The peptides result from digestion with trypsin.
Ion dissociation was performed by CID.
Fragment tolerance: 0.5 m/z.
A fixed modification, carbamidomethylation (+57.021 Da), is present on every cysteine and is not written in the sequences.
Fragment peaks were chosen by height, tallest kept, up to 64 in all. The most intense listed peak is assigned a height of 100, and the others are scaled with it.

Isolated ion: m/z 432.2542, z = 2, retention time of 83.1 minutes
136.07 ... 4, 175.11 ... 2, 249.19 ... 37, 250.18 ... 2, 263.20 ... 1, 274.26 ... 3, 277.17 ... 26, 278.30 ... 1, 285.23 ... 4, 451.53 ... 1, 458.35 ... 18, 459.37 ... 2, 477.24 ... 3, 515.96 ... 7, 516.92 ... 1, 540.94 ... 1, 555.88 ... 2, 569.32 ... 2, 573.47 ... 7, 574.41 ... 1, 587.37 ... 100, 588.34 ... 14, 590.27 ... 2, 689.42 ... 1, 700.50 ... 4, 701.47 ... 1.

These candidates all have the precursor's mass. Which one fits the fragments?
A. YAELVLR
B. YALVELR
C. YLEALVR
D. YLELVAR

Final answer: C, YLEALVR. Matched b and y ion counts: 4 for A, 4 for B, 9 for C and 6 for D.

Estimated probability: 99%
Matched peaks: y1+ = 175.11, a2+ = 249.19, y2+ = 274.26, b2+ = 277.17, y5-H2O++ = 285.23, y4+ = 458.35, b4+ = 477.24, y5-H2O+ = 569.32, y5+ = 587.37, y5+ M+1 = 588.34, b5+ = 590.27, b6+ = 689.42, y6+ = 700.50, y6+ M+1 = 701.47